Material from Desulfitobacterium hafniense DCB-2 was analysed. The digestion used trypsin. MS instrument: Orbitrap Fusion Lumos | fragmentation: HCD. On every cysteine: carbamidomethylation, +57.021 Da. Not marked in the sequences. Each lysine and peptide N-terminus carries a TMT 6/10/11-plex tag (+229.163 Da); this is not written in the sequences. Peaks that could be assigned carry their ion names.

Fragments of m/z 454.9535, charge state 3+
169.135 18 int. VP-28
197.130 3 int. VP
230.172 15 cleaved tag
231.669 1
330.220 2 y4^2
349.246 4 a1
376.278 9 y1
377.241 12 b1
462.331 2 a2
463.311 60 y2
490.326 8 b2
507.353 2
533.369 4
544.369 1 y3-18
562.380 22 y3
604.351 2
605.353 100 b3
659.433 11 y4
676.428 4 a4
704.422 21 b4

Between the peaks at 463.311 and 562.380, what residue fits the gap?
The distance between the peaks is 99.069, which fits the residue mass of valine (V), 99.068.

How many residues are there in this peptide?
8 residues in total.

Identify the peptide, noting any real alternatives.
FIDVPVSK - confident

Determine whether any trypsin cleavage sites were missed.
The peptide contains none.